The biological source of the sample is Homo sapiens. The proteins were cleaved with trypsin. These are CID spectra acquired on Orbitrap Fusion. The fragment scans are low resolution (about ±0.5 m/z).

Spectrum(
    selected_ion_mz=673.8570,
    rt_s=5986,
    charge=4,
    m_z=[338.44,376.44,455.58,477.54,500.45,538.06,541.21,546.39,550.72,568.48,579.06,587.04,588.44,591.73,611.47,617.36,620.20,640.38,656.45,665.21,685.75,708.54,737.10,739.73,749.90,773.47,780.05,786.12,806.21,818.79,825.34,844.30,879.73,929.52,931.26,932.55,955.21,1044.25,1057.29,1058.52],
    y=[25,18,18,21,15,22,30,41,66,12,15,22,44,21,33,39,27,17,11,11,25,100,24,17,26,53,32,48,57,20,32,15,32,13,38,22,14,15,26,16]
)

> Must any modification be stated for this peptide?
Yes. To report: a TMT 6/10/11-plex tag on the N-terminus and a TMT 6/10/11-plex tag on K8.

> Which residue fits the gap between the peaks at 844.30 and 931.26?
Delta = 86.96; match: serine (S) (residue mass 87.03).

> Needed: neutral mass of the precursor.
Take the m/z, subtract 1.00728, multiply what remains by 4, and you get 2691.399 Da.

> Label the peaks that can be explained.
338.44,y2
546.39,y11+++
550.72,b10+++
568.48,y4
588.44,b11+++
591.73,y9++
617.36,b12+++
786.12,b16+++
818.79,y11++
825.34,b10++
844.30,y6
931.26,y7
955.21,y14++

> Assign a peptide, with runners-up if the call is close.
[TMT6plex]-YYEVSADK[TMT6plex]PHLSYLTEYR (98%)

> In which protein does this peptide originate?
Coronin-2A (CORO2A, Q92828), residues 297 to 314.

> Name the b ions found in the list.
b10, b11, b12 and b16.